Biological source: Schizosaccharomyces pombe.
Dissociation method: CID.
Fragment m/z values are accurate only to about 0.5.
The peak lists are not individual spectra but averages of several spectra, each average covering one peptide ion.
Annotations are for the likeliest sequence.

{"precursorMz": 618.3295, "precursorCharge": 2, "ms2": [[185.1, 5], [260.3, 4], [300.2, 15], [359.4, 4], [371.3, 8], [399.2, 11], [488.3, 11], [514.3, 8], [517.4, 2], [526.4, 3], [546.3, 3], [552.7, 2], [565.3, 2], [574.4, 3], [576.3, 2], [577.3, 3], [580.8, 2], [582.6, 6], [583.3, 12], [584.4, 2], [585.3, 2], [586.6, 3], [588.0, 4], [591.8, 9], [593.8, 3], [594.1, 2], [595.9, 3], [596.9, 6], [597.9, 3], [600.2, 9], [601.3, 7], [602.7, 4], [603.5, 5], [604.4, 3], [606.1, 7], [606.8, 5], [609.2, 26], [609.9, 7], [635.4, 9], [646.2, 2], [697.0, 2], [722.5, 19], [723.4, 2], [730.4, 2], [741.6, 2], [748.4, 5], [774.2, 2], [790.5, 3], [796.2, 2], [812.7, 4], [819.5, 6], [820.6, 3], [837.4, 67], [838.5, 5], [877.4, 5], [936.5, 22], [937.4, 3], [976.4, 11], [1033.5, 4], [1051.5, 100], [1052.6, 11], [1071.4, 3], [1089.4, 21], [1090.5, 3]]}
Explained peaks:
260.3: y2
359.4: y3
488.3: y4
635.4: y5
722.5: y6
837.4: y7
936.5: y8
1051.5: y9
526.4: y9++
185.1: b2
300.2: b3
399.2: b4
514.3: b5
601.3: b6
748.4: b7
877.4: b8
976.4: b9
1089.4: b10
819.5: y7-H2O
1033.5: y9-H2O
583.3: b6-H2O
730.4: b7-H2O
371.3: a4
609.2: parent-H2O++
584.4: b6-H2O M+1
723.4: y6 M+1
820.6: y7-H2O M+1
838.5: y7 M+1
937.4: y8 M+1
1052.6: y9 M+1
1090.5: b10 M+1
Matches:
#1 AIDVDSFEVIK: near certain, 99%
PTMs: none
Molecular formula: C56H90N12O19
Theoretical neutral mass: 1234.6445 Da
Intensity explained: 77%
Species: Schizosaccharomyces pombe
Order taken from the database: A1-I2